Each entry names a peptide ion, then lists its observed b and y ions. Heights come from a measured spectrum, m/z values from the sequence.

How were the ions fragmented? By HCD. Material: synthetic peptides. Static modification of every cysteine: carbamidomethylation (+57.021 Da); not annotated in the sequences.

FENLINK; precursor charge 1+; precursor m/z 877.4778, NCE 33
[
* 147.113  4 <y1>
* 261.156  34 <y2>
* 277.118  30 <b2>
* 374.240  22 <y3>
* 391.161  100 <b3>
* 487.324  7 <y4>
* 504.245  49 <b4>
* 601.367  9 <y5>
* 617.329  7 <b5>
* 730.409  2 <y6>
]

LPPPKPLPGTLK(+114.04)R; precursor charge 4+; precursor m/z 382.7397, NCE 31
[
* 175.119  28 <y1>
* 211.144  50 <b2>
* 267.176  21 <b5²⁺>
* 308.197  5 <b3>
* 315.702  40 <b6²⁺>
* 316.198  19 <y4²⁺>
* 372.244  4 <b7²⁺>
* 375.236  5 <y9³⁺>
* 393.235  100 <y6²⁺>
* 417.257  44 <y2>
* 439.938  13 <y11³⁺>
* 449.777  5 <y7²⁺>
* 472.289  5 <y12³⁺>
* 498.303  7 <y8²⁺>
* 530.341  26 <y3>
* 533.345  56 <b5>
* 562.351  5 <y9²⁺>
* 610.877  13 <y10²⁺>
* 630.397  18 <b6>
* 631.389  78 <y4>
* 659.404  28 <y11²⁺>
* 688.410  80 <y5>
* 785.463  80 <y6>
* 995.600  29 <y8>
]

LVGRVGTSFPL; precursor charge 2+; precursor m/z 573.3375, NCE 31
[
* 213.160  2 <b2>
* 229.155  100 <y2>
* 376.223  3 <y3>
* 426.282  2 <b4>
* 683.420  1 <b7>
* 770.452  8 <b8>
* 917.520  50 <b9>
* 933.515  9 <y9>
* 1032.584  1 <y10>
]

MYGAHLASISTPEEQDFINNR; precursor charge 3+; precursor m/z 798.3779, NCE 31
[
* 175.119  38 <y1>
* 289.162  19 <y2>
* 295.111  8 <b2>
* 352.133  8 <b3>
* 403.205  65 <y3>
* 516.289  56 <y4>
* 560.229  27 <b5>
* 631.294  98 <y10²⁺>
* 663.357  100 <y5>
* 673.313  47 <b6>
* 681.818  10 <y11²⁺>
* 725.334  27 <y12²⁺>
* 744.350  48 <b7>
* 778.384  93 <y6>
* 808.375  6 <b15²⁺>
* 831.382  44 <b8>
* 906.443  74 <y7>
* 944.466  44 <b9>
* 1031.498  21 <b10>
* 1035.485  66 <y8>
* 1132.546  18 <b11>
* 1164.528  32 <y9>
* 1229.598  4 <b12>
* 1261.581  83 <y10>
* 1358.641  5 <b13>
]